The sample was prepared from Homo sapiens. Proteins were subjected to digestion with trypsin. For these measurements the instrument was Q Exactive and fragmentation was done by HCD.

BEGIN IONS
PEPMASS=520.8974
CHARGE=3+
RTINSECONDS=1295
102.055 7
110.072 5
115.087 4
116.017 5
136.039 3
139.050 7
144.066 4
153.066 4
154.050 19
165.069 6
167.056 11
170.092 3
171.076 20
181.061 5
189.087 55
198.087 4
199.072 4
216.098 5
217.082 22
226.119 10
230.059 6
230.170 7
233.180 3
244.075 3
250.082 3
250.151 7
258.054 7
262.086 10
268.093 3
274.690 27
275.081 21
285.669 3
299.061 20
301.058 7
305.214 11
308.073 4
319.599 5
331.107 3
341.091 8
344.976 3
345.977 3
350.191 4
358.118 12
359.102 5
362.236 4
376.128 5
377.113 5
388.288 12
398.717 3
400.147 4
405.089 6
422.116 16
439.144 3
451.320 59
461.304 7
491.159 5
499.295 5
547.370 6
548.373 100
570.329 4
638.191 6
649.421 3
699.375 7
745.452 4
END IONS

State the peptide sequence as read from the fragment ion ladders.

A neutral mass of 1559.670 Da follows from the precursor at m/z 520.8974 with charge 3+.

y fragments, read from the C-terminus, starting with one water and one proton (19.018):
y1 451.320: +432.302 = K(+304.21)
y2 548.373: +97.053 = P
y3 649.421: +101.048 = T
Remaining mass between the last y ion and MH+: 911.26 = an unassigned stretch

b ladder, starting at 1.007 for a proton, read from the N-terminus:
b2 217.082: +216.075 = possibly D + T, or E + S
b3 377.113: +160.031 = C(+57.02)
b4 491.159: +114.046 = N
b5 638.191: +147.032 = M(+15.99)

From b 638.191, y 649.421 and the neutral mass: 274.07 = possibly C(+57.02) + N

That gives <216.075>C(+57.02)NM(+15.99)<274.07>TPK(+304.21); these steps do not settle the rest.

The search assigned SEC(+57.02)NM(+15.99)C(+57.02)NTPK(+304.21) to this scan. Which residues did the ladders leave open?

Gap 216.075 -> SE (216.075)
Gap 274.07 -> C(+57.02)N (274.074)
Its calculated mass is 1559.670 Da, and the precursor gives 1559.670.

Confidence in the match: almost certain
Assigned peaks:
imm. E: 102.055
a2: 189.087
internal-NT-H2O: 198.087
b2-H2O: 199.072
internal-NT: 216.098
b2: 217.082
internal-NM(+15.99): 262.086
y2^2+: 274.690
internal-C(+57.02)N: 275.081
tag ion: 305.214
internal-M(+15.99)C(+57.02): 308.073
internal-C(+57.02)NT-H2O: 358.118
b3-H2O: 359.102
internal-C(+57.02)NT: 376.128
b3: 377.113
internal-C(+57.02)NM(+15.99): 422.116
y1: 451.320
b4: 491.159
y2: 548.373
b5: 638.191
y3: 649.421
y4-H2O: 745.452